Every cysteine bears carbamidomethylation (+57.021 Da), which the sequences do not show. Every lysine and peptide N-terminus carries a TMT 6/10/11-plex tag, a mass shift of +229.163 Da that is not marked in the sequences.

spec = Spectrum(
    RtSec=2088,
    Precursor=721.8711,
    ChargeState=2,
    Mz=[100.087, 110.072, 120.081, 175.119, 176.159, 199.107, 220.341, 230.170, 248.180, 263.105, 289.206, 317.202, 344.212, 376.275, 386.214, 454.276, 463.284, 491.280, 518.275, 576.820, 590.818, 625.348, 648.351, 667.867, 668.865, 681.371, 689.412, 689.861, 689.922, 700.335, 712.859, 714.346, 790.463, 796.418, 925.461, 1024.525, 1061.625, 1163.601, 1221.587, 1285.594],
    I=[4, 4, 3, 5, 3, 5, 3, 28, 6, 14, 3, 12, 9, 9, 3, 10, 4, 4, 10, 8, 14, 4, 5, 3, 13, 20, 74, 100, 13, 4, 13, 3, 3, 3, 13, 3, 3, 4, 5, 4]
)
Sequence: NFGTFEVRPM[Oxidation]
Probability: 0.55
Next best: NFGTFEVRP[Oxidation]M [0.40]
Protein match: HU family DNA-binding protein (DQK91_09315, A0A6P1ZGJ5); Residues: 47-56; Organism: Oceanidesulfovibrio marinus; Precursor neutral mass: 1441.728 Da
Annotation for the first candidate: 263.105 -> y2; 518.275 -> y4; 344.212 -> b1; 491.280 -> b2; 796.418 -> b5; 925.461 -> b6; 1024.525 -> b7; 590.818 -> b8++; 199.107 -> y2-CH4SO; 454.276 -> y4-CH4SO; 1163.601 -> b8-NH3; 463.284 -> a2; 712.859 -> precursor-H2O++; 120.081 -> imm F; 230.170 -> intact tag

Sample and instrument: Biological source: Oceanidesulfovibrio marinus. Experimental condition: run type: fraction series; strain: CS1; material: cells. Digest: trypsin. Fragmentation by HCD; spectra measured on Q Exactive Plus.